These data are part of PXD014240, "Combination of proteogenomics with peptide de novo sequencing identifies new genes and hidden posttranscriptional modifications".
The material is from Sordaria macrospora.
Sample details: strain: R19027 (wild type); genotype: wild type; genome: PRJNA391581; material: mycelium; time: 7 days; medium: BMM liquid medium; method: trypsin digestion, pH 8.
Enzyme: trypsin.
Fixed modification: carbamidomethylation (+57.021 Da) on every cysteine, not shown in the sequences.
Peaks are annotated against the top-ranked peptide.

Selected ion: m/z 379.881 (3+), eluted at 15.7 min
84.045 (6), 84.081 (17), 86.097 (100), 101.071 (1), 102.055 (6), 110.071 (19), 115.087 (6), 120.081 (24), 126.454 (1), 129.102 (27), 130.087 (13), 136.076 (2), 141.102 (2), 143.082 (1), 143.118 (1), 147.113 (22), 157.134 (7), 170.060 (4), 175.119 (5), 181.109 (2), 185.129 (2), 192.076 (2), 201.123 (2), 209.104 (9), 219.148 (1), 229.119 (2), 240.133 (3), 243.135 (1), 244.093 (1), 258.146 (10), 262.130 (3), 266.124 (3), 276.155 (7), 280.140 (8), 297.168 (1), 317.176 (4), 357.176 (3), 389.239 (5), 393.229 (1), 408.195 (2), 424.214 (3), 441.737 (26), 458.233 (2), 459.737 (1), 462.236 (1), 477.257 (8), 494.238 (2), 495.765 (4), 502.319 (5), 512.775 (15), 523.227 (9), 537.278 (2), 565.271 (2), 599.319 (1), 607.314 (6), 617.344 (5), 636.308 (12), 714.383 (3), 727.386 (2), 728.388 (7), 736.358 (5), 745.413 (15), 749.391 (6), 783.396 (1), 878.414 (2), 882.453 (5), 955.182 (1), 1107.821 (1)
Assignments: imm E-18 = 84.045, imm K-17 = 84.081, imm L/I = 86.097, imm Q = 101.071, imm E = 102.055, imm H = 110.071, AA-28 internal = 115.087, y1-18 = 129.102, y1-17 = 130.087, AA internal = 143.082, y1 = 147.113, a2 = 157.134, AH-28 internal = 181.109, b2 = 185.129, DL-28 internal = 201.123, AH internal = 209.104, DL internal = 229.119, LE internal = 243.135, QD internal = 244.093, y2-18 = 258.146, HQ internal = 266.124, y2 = 276.155, AAH internal = 280.140, QDL internal = 357.176, y3 = 389.239, b4 = 393.229, y7^2+ = 441.737, y8^2+ = 477.257, HQDL internal = 494.238, y4 = 502.319, y9^2+ = 512.775, y5 = 617.344, b6 = 636.308, y6-18 = 727.386, y6-17 = 728.388, y6 = 745.413, b7 = 749.391, y7 = 882.453
Proposed sequence: IAAHQDLLEK
Estimated probability: 0.99
PTMs: none
Molecular formula: C50H84N14O16
Monoisotopic mass: 1136.6190 Da
Cleavages seen: 9 of 9
Protein: PCI domain-containing protein (SMACR_06143, A0A8S8ZEF2)
Location: 159-168
Taxon: Sordaria macrospora
Precursor neutral mass: 1136.621 Da
Termini: one end was not made by the enzyme